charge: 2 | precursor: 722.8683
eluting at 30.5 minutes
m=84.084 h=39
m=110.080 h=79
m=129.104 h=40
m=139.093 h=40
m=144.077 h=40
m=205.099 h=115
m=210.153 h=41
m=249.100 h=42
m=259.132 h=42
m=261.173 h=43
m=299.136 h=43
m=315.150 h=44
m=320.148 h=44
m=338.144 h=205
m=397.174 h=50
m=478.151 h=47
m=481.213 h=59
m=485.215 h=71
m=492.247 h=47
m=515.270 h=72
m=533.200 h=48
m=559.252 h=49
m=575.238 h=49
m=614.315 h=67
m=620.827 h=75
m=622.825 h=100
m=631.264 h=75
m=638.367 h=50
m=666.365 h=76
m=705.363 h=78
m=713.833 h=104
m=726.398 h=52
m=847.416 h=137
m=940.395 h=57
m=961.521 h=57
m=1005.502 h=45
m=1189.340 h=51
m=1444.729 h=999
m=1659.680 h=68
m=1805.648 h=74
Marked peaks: 205.099 is y1, 847.416 is y6, 622.825 is y9^2, 338.144 is b3, 485.215 is b4, 726.398 is b6, 620.827 is b10^2, 614.315 is y9-17^2, 1444.729 is precursor
What it could be: {"AEHFIKEKEQW": "99%"}
Monoisotopic mass: 1443.7147 Da
Precursor mass error: +5.1 ppm
Matched intensity: 52%
Cleavages seen: 6 of 10
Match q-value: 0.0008
Protein: Glycoprotein endo-alpha-1,2-mannosidase-like protein (MANEAL, Q5VSG8)
Residues: 445-455
Taxon: Homo sapiens
Neutral mass: 1443.722 Da
Residues the ladder does not order: A1-E2, E7-Q10

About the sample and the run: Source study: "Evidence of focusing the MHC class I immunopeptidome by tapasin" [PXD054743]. The specimen is from Homo sapiens. Recorded for this sample: strain: LCL 721.220; material: B-lymphoblast cell line; genotype: HLA-B*44:05 with tapasin; extract: MHC class I immunoaffinity purified peptides, acid eluted; fraction: 4. There was no protease digestion in this experiment. MS used: TripleTOF 5600.